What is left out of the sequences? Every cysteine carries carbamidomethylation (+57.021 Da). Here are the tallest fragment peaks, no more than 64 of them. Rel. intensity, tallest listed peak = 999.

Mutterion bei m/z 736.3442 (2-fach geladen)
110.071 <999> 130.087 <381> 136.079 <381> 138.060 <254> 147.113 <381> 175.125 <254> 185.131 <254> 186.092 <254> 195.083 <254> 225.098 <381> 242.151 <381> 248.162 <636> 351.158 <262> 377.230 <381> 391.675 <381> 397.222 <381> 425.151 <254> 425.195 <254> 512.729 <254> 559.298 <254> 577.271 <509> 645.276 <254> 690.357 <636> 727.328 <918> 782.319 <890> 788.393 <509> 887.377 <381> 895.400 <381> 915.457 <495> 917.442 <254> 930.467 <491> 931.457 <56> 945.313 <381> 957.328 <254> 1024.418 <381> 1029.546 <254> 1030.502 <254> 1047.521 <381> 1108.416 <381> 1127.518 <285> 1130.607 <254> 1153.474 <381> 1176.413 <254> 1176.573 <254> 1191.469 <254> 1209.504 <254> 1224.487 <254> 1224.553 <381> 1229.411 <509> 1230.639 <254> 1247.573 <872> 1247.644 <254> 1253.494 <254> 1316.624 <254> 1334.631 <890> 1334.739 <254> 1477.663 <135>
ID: HSAEGNWIEEATK, 99%
Chemical formula: C63H94N18O23
Theoretical neutral mass: 1470.6739 Da
Intensity explained: 42%
Cleavages seen: 10 of 12
From protein: Dynein axonemal light chain 1 (DNAL1, A0A8D1DST7)
Protein's organism: Sus scrofa
Precursor neutral mass: 1470.674 Da
Residues whose order the peaks leave open: G5-W7
Matched peaks:
imm(H)	110.07
y1-NH3	130.09
y1	147.11
b2	225.10
y2	248.16
b9^2	512.73
y6	690.36
parent-H2O^2	727.33
b7	782.32
b8	895.40
y9-NH3	1030.50
y9	1047.52
b10	1153.47
y10	1176.57
y11	1247.57
y12-H2O	1316.62
y12	1334.63

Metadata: Sample: Sus scrofa domesticus. Experimental condition: material: spermatozoa. Proteins were cut into peptides with trypsin. Instrument for these spectra: TripleTOF 5600.